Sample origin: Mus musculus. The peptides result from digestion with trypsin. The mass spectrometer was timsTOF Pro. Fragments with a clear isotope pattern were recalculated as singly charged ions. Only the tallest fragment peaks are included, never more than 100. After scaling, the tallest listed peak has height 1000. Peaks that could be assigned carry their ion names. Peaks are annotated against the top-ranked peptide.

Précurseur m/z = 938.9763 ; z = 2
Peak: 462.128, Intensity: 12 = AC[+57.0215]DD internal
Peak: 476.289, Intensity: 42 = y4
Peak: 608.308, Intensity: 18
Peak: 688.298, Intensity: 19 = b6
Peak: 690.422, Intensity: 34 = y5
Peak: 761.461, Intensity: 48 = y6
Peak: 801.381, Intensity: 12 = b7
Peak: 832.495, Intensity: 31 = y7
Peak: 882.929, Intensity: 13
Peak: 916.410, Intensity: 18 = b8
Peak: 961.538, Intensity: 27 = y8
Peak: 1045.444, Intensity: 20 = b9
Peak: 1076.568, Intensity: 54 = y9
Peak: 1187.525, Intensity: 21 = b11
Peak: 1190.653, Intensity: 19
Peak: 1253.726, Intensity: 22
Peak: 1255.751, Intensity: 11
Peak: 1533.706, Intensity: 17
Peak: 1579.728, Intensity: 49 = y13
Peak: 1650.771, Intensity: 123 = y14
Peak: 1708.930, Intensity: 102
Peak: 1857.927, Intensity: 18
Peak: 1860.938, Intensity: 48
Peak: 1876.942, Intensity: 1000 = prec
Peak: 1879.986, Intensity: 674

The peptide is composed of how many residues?
16 amino acid residues.

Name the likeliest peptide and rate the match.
{"ILAC[+57.0215]DDLDEAAK[+86.0368]MVVK": "90%"}

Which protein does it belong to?
Succinate--CoA ligase [ADP-forming] subunit beta, mitochondrial (Sucla2, Q9Z2I9), residues 427 to 442.

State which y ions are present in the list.
y4, y5, y6, y7, y8, y9, y13 and y14.

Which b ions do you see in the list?
b6, b7, b8, b9 and b11.

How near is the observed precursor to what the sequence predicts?
+3.1 ppm, based on a calculated m/z of 938.9734.